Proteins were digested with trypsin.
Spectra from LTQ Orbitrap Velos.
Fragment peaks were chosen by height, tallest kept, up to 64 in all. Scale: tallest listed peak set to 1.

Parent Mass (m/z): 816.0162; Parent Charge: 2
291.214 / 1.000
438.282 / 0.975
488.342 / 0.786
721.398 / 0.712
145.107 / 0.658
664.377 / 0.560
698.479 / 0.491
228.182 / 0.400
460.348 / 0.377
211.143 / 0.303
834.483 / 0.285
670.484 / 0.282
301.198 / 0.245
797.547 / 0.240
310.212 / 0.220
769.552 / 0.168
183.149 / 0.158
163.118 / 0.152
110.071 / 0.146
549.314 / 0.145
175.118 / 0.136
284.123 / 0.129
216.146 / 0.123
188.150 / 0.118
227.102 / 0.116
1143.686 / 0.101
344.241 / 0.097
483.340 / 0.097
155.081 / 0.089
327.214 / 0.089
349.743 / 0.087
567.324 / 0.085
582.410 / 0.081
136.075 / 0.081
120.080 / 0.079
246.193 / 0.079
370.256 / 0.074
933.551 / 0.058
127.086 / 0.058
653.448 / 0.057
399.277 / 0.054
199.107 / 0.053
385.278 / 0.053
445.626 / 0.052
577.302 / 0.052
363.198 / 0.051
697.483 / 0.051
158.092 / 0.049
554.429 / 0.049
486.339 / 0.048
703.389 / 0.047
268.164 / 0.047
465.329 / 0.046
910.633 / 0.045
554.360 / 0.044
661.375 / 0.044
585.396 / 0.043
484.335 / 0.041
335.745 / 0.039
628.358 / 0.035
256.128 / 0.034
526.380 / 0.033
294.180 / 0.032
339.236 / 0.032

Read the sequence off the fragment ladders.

Precursor m/z = 816.0162, charge = 2+, neutral mass = 1630.018 Da.

y ladder, starting at 19.018 for water plus a proton, read from the C-terminus:
y1 291.214: +272.196 = K(+144.10)
y2 438.282: +147.068 = F
y3 567.324: +129.042 = E
y4 664.377: +97.053 = P
y5 721.398: +57.021 = G
y6 834.483: +113.085 = L/I
y7 933.551: +99.068 = V
y9 1143.686: +210.135 = a gap, perhaps L/I + P
Subtract the last y ion from the whole peptide (MH+): 487.34 = a gap, perhaps A + K(+144.10), after taking off the terminal +144.10

b ladder as read from the N-terminus, with a proton (1.007) as the base:
b1 216.146: +215.139 = A with the terminal +144.10
b2 488.342: +272.196 = K(+144.10)
b3 585.396: +97.054 = P
b4 698.479: +113.083 = L/I
b5 797.547: +99.068 = V
b6 910.633: +113.086 = L/I

(+144.10)-AK(+144.10)PLVLGPEFK(+144.10), calculated mass 1630.018 Da, is the peptide that was matched. Note that the steps do not separate L from I.

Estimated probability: 0.99
Identified fragments:
y1: 291.214
y2: 438.282
b2: 488.342
y5: 721.398
tag ion: 145.107
y4: 664.377
b4: 698.479
a2: 460.348
int(PL): 211.143
y6: 834.483
a4: 670.484
b5: 797.547
int(PLV): 310.212
a5: 769.552
int(PL-CO): 183.149
y3-H2O: 549.314
int(GPE): 284.123
b1: 216.146
a1: 188.150
int(PE): 227.102
y9: 1143.686
int(K(+144.10)PL): 483.340
int(GP): 155.081
y3: 567.324
int(K(+144.10)PLV): 582.410
immonium F: 120.080
int(K(+144.10)P): 370.256
y7: 933.551
int(GP-CO): 127.086
b5(2+): 399.277
int(PE-CO): 199.107
y5-H2O: 703.389
int(LGP): 268.164
b6: 910.633
b3: 585.396
b7(2+): 484.335